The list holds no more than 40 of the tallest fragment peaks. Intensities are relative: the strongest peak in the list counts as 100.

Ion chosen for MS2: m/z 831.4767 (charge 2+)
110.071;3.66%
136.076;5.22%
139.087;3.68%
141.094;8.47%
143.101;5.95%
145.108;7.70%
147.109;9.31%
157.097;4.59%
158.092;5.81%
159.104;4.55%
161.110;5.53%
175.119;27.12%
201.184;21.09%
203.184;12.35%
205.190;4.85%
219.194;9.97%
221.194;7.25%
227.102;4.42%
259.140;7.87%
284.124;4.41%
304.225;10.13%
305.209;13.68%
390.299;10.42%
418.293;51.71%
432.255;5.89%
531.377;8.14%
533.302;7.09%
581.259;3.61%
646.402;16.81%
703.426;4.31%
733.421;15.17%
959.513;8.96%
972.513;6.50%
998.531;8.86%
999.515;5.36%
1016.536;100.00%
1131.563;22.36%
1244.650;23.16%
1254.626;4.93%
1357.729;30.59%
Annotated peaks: y(10) at 1016.54 | b(1) at 418.29 | y(1) at 175.12 | y(12) at 1244.65 | y(11) at 1131.56 | b(3) at 646.40 | y(7) at 733.42 | intact tag at 305.21 | a(1) at 390.30 | y(9) at 959.51 | b(7)-H2O at 998.53 | b(2) at 531.38 | y(2)-NH3 at 259.14 | y(5) at 533.30 | y(4) at 432.26 | y(1)-NH3 at 158.09 | y(10)-NH3 at 999.52 | GV internal at 157.10 | PE internal at 227.10 | GPE internal at 284.12 | b(4) at 703.43
Candidates, best first: {"[iTRAQ8plex]-LIDGPESITGVTR": 0.99}
Modified residues: an iTRAQ 8-plex tag on the N-terminus
Formula: C65[13C]7H124N19[15N]O24
Calculated mass: 1660.9303 Da
Intensity explained: 68%
Source protein: Large ribosomal subunit protein eL14 domain-containing protein (PTTT1_LOCUS45614, A0A8J9SEM6)
Location: 37-49
Species: Phaeodactylum tricornutum

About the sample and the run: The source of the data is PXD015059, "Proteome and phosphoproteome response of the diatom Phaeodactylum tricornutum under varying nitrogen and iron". Sample origin: Phaeodactylum tricornutum. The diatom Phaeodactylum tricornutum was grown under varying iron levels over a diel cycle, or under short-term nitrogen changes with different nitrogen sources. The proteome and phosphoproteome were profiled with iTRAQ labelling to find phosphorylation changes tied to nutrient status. Experimental condition: material: cells. Proteins were digested with trypsin. The mass spectrometer was LTQ Orbitrap Velos.